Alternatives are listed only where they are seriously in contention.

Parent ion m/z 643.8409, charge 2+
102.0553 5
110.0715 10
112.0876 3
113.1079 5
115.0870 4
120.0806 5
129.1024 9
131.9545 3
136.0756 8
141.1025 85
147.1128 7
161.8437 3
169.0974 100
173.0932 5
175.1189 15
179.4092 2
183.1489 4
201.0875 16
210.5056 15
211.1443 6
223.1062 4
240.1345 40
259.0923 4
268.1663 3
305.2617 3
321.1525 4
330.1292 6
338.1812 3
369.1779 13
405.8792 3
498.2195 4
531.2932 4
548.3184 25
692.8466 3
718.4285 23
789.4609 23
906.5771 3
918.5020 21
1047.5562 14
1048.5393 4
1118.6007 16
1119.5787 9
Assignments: y1 at 175.12, y2 at 338.18, y4 at 548.32, y6 at 718.43, y7 at 789.46, y8 at 918.50, y9 at 1047.56, b2 at 169.10, b3 at 240.13, b4 at 369.18, b5 at 498.22, y2-NH3 at 321.15, y4-NH3 at 531.29, a2 at 141.10, internal AE-CO at 173.09, internal LP-CO at 183.15, internal AE at 201.09, internal LP at 211.14, internal EE at 259.09, internal GLP at 268.17, internal AEE at 330.13, E immonium at 102.06, R-NH3 immonium at 112.09, Y immonium at 136.08
First choice: [+26.0157]-AAAEEAGLPLYR - 0.85 or something else - 0.15
Mods: an acetaldehyde adduct on the N-terminus
Calculated monoisotopic mass: 1285.6667 Da
Explained intensity: 80%
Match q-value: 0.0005
Species: Cupriavidus necator
Stretches of unproven order: A1-A2, G7-L8, P9-L10

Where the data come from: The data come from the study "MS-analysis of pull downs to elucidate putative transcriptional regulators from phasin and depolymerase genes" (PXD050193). Biological source: Cupriavidus necator H16. Biotinylated promoter DNA on streptavidin magnetic beads pulled down proteins from French-press lysates. Eluates were separated by SDS-PAGE, then in-gel reduced, alkylated and trypsin-digested, and desalted on C18 StageTips. Analysis used a 50 cm C18 nanoLC column on a Q Exactive HF, DDA top10 HCD. Conditions of this sample: strain: Re2058/pCB113 (derived from H16); material: promoter pull-down eluate from crude protein extract; medium: mineral salts medium with canola oil and urea; treatment: promoter DNA pull-down. Proteins were subjected to digestion with trypsin. The peptides were measured on Q Exactive HF. The software merged each recognised isotope cluster into one peak at charge 1.